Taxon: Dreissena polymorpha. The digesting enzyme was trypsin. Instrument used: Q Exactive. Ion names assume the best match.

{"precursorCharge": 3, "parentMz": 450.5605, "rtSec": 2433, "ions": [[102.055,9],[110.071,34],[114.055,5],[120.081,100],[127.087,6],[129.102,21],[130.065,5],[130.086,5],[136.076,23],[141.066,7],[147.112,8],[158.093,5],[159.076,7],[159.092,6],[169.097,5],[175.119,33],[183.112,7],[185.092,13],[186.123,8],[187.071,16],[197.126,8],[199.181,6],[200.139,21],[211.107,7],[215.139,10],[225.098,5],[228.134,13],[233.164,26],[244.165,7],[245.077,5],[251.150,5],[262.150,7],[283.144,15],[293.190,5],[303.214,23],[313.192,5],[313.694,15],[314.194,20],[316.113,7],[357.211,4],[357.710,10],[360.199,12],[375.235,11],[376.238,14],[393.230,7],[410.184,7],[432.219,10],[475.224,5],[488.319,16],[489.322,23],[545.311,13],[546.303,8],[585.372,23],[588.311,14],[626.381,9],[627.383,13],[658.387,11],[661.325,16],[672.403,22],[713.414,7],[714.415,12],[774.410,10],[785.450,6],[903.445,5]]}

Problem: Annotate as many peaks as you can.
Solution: 120.08 [immonium F], 175.12 [y1], 233.16 [a2], 303.21 [y2], 661.33 [y5], 774.41 [y6], 102.06 [immonium E], 546.30 [y4], 316.11 [internal ADE], 158.09 [y1-NH3], 903.45 [y7]

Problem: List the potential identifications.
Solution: FIADELDQDKR [near certain]

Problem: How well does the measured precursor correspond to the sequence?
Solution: Theory gives m/z 450.5614; the error is then -1.9 ppm.